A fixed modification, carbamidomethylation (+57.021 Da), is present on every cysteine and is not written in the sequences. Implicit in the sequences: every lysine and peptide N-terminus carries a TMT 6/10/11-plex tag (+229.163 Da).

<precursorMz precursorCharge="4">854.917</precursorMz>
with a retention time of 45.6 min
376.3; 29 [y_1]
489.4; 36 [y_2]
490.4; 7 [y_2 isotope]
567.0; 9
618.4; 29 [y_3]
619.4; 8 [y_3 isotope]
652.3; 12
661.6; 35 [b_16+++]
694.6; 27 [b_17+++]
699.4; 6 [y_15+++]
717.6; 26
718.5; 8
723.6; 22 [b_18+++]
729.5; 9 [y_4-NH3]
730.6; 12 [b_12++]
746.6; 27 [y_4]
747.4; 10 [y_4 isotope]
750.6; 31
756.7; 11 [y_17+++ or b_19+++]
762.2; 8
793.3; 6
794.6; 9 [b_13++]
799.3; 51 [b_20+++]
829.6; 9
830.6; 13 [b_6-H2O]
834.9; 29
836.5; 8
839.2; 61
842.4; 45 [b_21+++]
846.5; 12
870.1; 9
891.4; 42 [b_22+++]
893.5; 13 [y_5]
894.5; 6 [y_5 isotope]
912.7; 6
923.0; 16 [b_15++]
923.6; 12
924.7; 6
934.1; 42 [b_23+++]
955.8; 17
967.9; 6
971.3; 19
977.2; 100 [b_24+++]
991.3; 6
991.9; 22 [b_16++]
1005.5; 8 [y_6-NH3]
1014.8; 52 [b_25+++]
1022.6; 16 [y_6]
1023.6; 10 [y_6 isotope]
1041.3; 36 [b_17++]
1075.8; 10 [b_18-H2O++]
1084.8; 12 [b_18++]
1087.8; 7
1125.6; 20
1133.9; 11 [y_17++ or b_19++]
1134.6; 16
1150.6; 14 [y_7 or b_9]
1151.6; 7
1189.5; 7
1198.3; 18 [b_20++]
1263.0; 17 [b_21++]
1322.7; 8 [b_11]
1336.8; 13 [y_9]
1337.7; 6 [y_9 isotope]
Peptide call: VMETSAQSSGDHQEQHVSVQEM[+15.9949]QELK
How sure: confident
Alternatives: nothing close
PTMs: oxidation on M22; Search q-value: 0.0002; Protein: Nucleoprotein TPR (TPR, P12270); Protein positions: 1455-1480; Precursor neutral mass: 3415.639 Da; Stretches of unproven order: V1-D11, E14-Q15, V19-Q20

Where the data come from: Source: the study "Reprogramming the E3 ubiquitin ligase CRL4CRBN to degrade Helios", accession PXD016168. Sample source (organism): Homo sapiens. Digested with trypsin. Instrument = Orbitrap Fusion Lumos; fragmentation = CID. Fragment tolerance: 0.5 m/z.